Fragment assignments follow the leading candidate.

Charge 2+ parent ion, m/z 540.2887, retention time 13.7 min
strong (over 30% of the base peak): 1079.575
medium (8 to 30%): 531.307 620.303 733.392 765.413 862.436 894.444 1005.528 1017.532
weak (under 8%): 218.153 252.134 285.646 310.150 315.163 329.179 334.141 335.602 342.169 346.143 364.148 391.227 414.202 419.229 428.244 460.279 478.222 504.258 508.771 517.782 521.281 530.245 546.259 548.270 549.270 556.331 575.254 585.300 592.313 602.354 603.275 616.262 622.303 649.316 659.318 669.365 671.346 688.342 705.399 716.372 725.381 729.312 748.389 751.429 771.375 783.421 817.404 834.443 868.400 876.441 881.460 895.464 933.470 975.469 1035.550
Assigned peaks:
y2 218.153
y4 460.279
y5 531.307
y6 602.354
y7 765.413
y8 894.444
b2 315.163
b3 478.222
b4 549.270
b5 620.303
b6 733.392
b7 862.436
b8 933.470
y3-H2O 329.179
y7-NH3 748.389
y8-H2O 876.441
b5-NH3 603.275
b6-NH3 716.372
a5 592.313
a6 705.399
a7 834.443
prec 1079.575
int(YAAL) 419.229
Candidates:
#1 K[Carbamidomethyl]EYAALEAK: likely, 80%
#2 [Carbamidomethyl]-KEYAALEAK: unlikely, 10%
Precursor neutral mass: 1078.563 Da

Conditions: Source organism: Flavobacterium johnsoniae. Enzyme used for proteolysis: trypsin. Data acquired on timsTOF Pro.